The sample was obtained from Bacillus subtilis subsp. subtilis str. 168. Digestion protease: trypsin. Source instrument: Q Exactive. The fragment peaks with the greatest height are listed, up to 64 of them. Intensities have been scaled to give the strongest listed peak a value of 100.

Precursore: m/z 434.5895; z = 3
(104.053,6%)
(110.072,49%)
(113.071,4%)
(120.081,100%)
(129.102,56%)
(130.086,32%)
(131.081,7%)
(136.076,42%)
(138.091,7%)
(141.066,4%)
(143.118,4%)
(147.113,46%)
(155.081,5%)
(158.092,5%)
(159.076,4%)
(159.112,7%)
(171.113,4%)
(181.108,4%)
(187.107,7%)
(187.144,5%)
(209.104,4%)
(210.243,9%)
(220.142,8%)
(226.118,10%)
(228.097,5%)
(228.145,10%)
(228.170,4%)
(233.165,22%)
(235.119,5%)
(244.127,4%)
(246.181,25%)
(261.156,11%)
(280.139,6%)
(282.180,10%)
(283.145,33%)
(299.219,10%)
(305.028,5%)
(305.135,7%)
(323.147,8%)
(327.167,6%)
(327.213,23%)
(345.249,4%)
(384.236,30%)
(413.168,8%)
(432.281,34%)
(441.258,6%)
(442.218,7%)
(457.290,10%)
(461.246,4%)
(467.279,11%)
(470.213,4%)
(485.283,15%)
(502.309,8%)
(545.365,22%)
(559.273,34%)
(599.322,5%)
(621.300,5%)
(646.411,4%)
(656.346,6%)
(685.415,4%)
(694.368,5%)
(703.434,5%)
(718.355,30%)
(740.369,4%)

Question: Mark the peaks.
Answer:
* 147.113 = y1+ +K
* 246.181 = y2+ +V
* 345.249 = y3+ +V
* 432.281 = y4+ +S
* 545.365 = y5+ +L
* 646.411 = y6+ +T
* 703.434 = y7+ +G
* 228.145 = b2+ +RA
* 327.213 = b3+ +V
* 384.236 = b4+ +G
* 485.283 = b5+ +T
* 599.322 = b6+ +N
* 656.346 = b7+ +G
* 129.102 = y1-H2O+
* 130.086 = y1-NH3+
* 228.170 = y2-H2O+
* 740.369 = b8-NH3+
* 299.219 = a3+
* 457.290 = a5+

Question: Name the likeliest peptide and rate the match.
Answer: {"RAVGTNGTLSVVK": "near certain"}

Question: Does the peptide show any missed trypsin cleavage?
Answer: 1 found, after R1.

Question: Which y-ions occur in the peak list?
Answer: y1, y2, y3, y4, y5, y6 and y7.